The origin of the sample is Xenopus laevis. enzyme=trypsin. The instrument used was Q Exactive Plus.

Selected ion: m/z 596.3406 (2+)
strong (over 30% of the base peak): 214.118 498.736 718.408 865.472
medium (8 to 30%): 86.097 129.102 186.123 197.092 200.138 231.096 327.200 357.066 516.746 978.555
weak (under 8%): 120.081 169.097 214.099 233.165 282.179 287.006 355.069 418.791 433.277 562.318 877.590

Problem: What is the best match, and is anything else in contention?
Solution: VNIFGVETGKK, probability 99%

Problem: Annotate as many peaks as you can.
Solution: 86.097 is L/I immonium | 120.081 is F immonium | 129.102 is y1-18 | 186.123 is a2 | 197.092 is b2-17 | 214.118 is b2 | 231.096 is int(ET) | 327.200 is b3 | 433.277 is y4 | 562.318 is y5 | 718.408 is y7 | 865.472 is y8 | 978.555 is y9

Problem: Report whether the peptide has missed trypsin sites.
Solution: missed=1; after K10.